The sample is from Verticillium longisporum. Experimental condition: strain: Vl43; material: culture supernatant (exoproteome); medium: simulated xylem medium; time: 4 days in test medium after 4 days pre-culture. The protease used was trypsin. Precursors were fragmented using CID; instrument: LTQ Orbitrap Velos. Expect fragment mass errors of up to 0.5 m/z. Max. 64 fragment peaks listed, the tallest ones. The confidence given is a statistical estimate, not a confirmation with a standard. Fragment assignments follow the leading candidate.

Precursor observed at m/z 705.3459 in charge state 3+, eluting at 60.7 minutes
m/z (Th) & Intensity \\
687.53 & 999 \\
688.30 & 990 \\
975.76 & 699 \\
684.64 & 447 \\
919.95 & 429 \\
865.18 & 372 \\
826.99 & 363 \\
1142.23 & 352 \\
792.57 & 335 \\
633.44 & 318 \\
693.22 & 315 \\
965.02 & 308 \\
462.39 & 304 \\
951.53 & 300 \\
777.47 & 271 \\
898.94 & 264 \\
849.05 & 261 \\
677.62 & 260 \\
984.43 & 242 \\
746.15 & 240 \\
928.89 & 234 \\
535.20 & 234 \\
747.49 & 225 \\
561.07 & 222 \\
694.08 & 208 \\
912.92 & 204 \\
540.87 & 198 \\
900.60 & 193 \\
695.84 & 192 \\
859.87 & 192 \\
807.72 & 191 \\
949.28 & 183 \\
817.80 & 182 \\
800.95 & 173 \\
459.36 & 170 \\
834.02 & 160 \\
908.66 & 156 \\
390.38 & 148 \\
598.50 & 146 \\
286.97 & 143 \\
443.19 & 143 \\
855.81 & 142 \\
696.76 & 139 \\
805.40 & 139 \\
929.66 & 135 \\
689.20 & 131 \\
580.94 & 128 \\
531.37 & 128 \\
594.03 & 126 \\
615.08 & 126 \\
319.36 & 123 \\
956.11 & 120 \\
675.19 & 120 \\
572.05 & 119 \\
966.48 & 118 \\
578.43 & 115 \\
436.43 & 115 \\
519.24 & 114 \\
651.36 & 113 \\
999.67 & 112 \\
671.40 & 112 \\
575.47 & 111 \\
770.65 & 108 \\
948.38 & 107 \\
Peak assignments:
561.07  y5
746.15  y7
807.72  y16++
865.18  y17++
900.60  y18++
928.89  y19++
999.67  y21++
956.11  b11
1142.23  b13
684.64  b15++
777.47  b17++
826.99  b18++
984.43  b21++
817.80  b18-H2O++
615.08  y12++ or y6-NH3
Assignment: DAAGADDPATADAIINAVE[Methyl]TAK
ID confidence: 90%
PTMs: methylation on E19
Explained intensity: 25%
Bonds covered: 11 of 21
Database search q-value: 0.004
Precursor neutral mass: 2113.016 Da
Order not shown by the fragments: D7-A11, D12-A13, N16-A17, E19-A21